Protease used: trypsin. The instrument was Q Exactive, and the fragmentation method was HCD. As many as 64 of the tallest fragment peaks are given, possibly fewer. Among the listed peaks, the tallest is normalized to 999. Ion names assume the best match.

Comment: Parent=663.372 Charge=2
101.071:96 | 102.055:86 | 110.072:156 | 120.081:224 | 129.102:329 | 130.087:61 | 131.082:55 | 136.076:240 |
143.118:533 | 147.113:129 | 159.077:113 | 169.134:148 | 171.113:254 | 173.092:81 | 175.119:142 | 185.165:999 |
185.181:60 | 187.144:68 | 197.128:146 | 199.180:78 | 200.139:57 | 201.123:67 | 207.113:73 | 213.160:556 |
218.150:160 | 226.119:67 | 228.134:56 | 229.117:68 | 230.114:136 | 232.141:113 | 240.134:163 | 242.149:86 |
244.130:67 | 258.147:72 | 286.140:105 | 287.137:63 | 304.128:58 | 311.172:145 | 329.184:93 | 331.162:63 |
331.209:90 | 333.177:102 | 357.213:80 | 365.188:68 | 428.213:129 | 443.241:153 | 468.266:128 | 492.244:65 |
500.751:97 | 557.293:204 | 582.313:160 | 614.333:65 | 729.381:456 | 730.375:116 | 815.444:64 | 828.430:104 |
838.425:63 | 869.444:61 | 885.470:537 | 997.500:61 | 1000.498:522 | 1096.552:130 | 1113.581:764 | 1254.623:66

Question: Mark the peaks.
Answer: y1 +R at 175.119, y2 +G at 232.141, y3 +V at 331.209, y4 +H at 468.266, y5 +N at 582.313, y6 +F at 729.381, y6 2+ at 365.188, y8 +GV at 885.470, y8 2+ at 443.241, y9 +D at 1000.498, y9 2+ at 500.751, y10 +L at 1113.581, y10 2+ at 557.293, b2 +VI at 213.160, y9-NH3 2+ at 492.244, y10-NH3 at 1096.552, a2 at 185.165, internal LD-CO at 201.123, internal LD at 229.117, internal LDG at 286.140, Imm-H at 110.072, Imm-F at 120.081

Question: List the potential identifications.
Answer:
1. VILDGVFNHVGR (firm, 99%)

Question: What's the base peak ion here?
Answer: m/z: 185.165 | Ion: a2 | Description: the first 2 residues (VI), charge 1+, minus CO

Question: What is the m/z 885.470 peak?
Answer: The signal at m/z 885.470 corresponds to y8, namely the last 8 residues (GVFNHVGR), charge 1+.

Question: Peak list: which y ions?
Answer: y1, y2, y3, y4, y5, y6, y8, y9 and y10.

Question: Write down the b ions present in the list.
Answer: b2.